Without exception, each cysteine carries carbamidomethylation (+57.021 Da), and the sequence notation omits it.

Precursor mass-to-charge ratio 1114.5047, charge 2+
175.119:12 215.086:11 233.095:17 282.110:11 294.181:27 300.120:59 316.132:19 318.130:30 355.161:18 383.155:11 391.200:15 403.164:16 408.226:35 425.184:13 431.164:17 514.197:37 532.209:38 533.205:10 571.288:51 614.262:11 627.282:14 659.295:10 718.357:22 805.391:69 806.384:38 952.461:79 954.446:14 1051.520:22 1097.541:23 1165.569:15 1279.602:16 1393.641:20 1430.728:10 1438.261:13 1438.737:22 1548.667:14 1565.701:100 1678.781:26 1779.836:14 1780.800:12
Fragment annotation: 294.18 y2 +FK, 408.23 y3 +N, 571.29 y4 +Y, 718.36 y5 +F, 805.39 y6 +S, 952.46 y7 +F, 1051.52 y8 +V, 1165.57 y9 +N, 1279.60 y10 +N, 1393.64 y11 +N, 1565.70 y13 +GD, 1678.78 y14 +I, 1779.84 y15 +T, 318.13 b3 +EST, 391.20 y3-NH3, 1548.67 y13-NH3, 300.12 b3-H2O, 431.16 b4-H2O, 532.21 b5-H2O, 215.09 internal-TM-H2O, 233.10 internal-TM, 425.18 internal-FYN
Candidate: ESTMTIGDNNNVFSFYNFK
Posterior probability: 0.99
Lower-ranked matches: none
Modifications: none | Chemical formula: C99H142N24O33S | Calculated monoisotopic mass: 2226.9892 Da | Precursor error: +2.5 ppm | Bond coverage: 14 of 18 | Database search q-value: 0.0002 | Precursor neutral mass: 2226.995 Da

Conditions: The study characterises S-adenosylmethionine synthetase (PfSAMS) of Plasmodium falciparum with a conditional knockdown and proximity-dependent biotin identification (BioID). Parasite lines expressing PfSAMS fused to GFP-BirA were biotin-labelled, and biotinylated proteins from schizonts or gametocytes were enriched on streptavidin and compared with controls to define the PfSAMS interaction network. Experimental condition: organism: Plasmodium falciparum; strain: NF54; extract: streptavidin pull-down of biotinylated proteins; method: nanoLC-MS/MS Orbitrap Exploris 480 DDA positive mode. For digestion, trypsin was used. Fragmentation technique: HCD.